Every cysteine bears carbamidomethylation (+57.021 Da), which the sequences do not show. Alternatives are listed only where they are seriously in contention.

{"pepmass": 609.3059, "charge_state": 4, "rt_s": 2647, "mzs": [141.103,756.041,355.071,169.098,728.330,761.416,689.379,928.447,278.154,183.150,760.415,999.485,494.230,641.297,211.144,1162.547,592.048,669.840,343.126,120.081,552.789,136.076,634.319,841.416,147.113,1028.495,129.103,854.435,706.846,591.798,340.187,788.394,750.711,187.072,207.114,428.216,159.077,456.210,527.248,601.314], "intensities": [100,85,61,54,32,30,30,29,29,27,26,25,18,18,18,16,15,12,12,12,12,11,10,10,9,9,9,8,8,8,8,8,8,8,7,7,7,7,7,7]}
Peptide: APPLEEQKELHYASLSFSEMK [0.99]
Modifications: none; Chemical formula: C109H168N26O35S; Calculated mass: 2433.1886 Da; Matched intensity: 67%; Bonds covered: 13 of 20; From protein: Sialic acid-binding Ig-like lectin 5 (SIGLEC5, O15389); Stretches of unproven order: P3-L4, E5-E9, L10-H11, S18-E19
Fragment annotation:
120.081,imm F
129.103,y(1)-H2O
136.076,imm Y
141.103,a(2)
147.113,y(1)
159.077,internal-AS
169.098,b(2)
183.150,internal-PL-CO
211.144,internal-PL
278.154,y(2)
340.187,internal-PLE
456.210,y(8)-NH3++
494.230,y(4)
641.297,y(5)
706.846,y(12)++
728.330,y(6)
756.041,y(19)+++
788.394,y(20)+++
841.416,y(7)
928.447,y(8)
999.485,y(9)
1028.495,y(17)++
1162.547,y(10)

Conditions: Biological source: Homo sapiens. Note that fragmentation was by HCD.